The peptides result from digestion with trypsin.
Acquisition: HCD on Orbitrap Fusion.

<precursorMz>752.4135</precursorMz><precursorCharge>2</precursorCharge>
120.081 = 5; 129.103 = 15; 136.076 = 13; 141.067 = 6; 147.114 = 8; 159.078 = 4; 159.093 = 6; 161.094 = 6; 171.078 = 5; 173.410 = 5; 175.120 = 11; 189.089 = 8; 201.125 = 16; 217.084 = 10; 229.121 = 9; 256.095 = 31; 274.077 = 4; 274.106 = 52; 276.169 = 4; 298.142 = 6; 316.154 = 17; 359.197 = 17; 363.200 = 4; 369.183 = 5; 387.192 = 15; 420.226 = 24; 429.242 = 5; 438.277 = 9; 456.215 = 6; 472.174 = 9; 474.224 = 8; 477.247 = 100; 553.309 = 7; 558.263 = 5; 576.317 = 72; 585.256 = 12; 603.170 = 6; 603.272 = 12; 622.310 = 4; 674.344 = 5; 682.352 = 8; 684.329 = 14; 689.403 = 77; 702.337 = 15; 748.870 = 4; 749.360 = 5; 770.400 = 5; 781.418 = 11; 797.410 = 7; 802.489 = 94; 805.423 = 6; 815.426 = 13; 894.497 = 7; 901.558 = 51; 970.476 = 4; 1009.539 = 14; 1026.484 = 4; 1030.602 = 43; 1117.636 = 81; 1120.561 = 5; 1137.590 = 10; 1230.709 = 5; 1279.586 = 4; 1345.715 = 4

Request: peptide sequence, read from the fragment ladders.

With a charge of 2+, the precursor at m/z 752.4135 amounts to 1502.812 Da as a neutral molecule.

The y-ion series, read from the C-terminus, with a start of 19.018 (water plus a proton):
y1 175.120: +156.102 = R
y2 276.169: +101.049 = T
y3 363.200: +87.031 = S
y4 420.226: +57.026 = G
y5 477.247: +57.021 = G
y6 576.317: +99.070 = V
y7 689.403: +113.086 = L/I
y8 802.489: +113.086 = L/I
y9 901.558: +99.069 = V
y10 1030.602: +129.044 = E
y11 1117.636: +87.034 = S
y12 1230.709: +113.073 = L/I
From the final y ion to the whole peptide (MH+): 273.11 = a gap that fits S + W (order open)

Here is the b series, read from the N-terminus and starting from a proton (1.007):
b2 159.078: +158.071 = a gap that fits A + S, or G + T (order open)
b3 274.106: +115.028 = D
b4 387.192: +113.086 = L/I
b5 474.224: +87.032 = S
b6 603.272: +129.048 = E
b7 702.337: +99.065 = V
b8 815.426: +113.089 = L/I

These singly charged ions give only part of the sequence: (158.071 Da)DLSEVLLVGGSTR. Any L could be I.

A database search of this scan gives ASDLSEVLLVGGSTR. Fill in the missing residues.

AS weighs 158.069, for the gap of 158.071.
Whole peptide: calculated 1502.794 Da, measured 1502.812.

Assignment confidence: high
Fragment matches:
141.067: b2-H2O
159.078: b2
175.120: y1
201.125: internal LS
217.084: internal SE
229.121: internal DL
256.095: b3-H2O
274.106: b3
276.169: y2
298.142: internal SDL-H2O
316.154: internal SDL
359.197: a4
363.200: y3
369.183: b4-H2O
387.192: b4
420.226: y4
429.242: internal LSEV
456.215: b5-H2O
474.224: b5
477.247: y5
576.317: y6
585.256: b6-H2O
603.272: b6
674.344: a7
684.329: b7-H2O
689.403: y7
702.337: b7
797.410: b8-H2O
802.489: y8
815.426: b8
901.558: y9
1030.602: y10
1117.636: y11
1230.709: y12
Probable co-eluting peptide: TSQNSELNNMQDLVEDYKK (3+, m/z 752.70): y1 147.114, b2 189.089, y3 438.277, y5 682.352, y6 781.418, y9 1137.590